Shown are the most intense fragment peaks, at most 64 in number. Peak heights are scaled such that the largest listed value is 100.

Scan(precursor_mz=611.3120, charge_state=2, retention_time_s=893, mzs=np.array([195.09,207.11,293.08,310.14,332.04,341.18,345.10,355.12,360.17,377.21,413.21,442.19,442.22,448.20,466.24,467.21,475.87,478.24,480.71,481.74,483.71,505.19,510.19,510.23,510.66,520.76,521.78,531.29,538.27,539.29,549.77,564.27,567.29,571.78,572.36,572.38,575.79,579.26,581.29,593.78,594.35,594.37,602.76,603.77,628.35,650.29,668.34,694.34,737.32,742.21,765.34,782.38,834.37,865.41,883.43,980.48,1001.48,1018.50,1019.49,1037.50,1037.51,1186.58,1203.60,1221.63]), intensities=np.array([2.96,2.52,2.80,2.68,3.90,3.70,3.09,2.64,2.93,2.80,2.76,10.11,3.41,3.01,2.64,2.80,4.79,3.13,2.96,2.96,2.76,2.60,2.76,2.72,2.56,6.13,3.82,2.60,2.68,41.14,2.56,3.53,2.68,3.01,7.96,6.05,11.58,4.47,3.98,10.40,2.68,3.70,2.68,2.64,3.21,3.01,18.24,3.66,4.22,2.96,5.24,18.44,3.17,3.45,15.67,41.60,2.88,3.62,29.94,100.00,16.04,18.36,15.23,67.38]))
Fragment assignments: 539.29 y5, 668.34 y6, 782.38 y7, 883.43 y8, 442.22 y8^2+, 980.48 y9, 1037.50 y10, 575.79 y11^2+, 1018.50 b10, 765.34 y7-17, 865.41 y8-18, 481.74 y9-18^2+, 1019.49 y10-18, 567.29 y11-17^2+, 1001.48 b10-17, 1221.63 p, 195.09 int. HG
Proposed sequence: ALGPTNEPTHGK
ID confidence: almost certain, 99%
Mods: none | Chemical formula: C52H84N16O18 | Calculated mass: 1220.6149 Da | Precursor error: -4.5 ppm | Protein match: DUF2849 domain-containing protein (CCNA_01176, A0A0H3C8U1) | Protein's organism: Caulobacter vibrioides | Measured neutral mass: 1220.609 Da | Stretches of unproven order: P8-H10, G11-K12

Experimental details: The sample originates from Caulobacter vibrioides NA1000. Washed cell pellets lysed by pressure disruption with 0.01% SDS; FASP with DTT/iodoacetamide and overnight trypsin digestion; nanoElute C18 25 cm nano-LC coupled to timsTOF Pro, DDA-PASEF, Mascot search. Conditions of this sample: strain: NA1000; material: whole cells. The peptides come from proteins digested with trypsin. The mass spectrometer used for acquisition was timsTOF Pro.